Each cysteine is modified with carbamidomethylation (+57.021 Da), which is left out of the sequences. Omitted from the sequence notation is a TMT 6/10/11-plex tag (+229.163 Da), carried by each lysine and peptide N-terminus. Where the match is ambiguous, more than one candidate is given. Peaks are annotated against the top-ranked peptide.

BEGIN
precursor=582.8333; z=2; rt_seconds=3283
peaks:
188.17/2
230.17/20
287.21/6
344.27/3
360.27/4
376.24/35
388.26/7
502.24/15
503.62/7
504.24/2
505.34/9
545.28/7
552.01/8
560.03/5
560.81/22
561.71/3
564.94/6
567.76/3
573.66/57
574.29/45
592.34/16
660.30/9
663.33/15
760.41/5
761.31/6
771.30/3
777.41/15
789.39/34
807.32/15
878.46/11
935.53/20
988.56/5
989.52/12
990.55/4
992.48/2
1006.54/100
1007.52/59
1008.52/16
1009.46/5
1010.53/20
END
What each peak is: y1+ (376.24); y2+ (505.34); y3+ (592.34); y4+ (663.33); y5+ (777.41); y6+ (878.46); b1+ (287.21); b2+ (388.26); b3+ (502.24); b5+ (660.30); b6+ (789.39); y5-NH3+ (760.41); b6-H2O+ (771.30); a2+ (360.27); a4+ (545.28); a6+ (761.31); precursor-H2O++ (573.66)
Candidate peptides:
1. GTNASEK (prob. 99%)
Calculated mass: 1163.6552 Da; Intensity explained: 40%; Bond coverage: 6 of 6; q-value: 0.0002

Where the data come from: The sample analysed here came from Rattus norvegicus. Liver homogenised, or plasma depleted of six abundant proteins; SDS denaturation, TCEP/iodoacetamide, acetone precipitation, trypsin/LysC digest, TMT labelling, high-pH reversed-phase fractionation into 8 fractions; nanoLC C18 75 cm, Orbitrap Fusion Lumos SPS-MS3. Conditions of this sample: strain: Han Wistar (RjHan:WI); time: 12 weeks on diet; diet: CDAA and CSAA animals mixed in one TMT plex. The digestion used trypsin. Data were collected with CID fragmentation on Orbitrap Fusion Lumos. The fragment scans are low resolution (about ±0.5 m/z).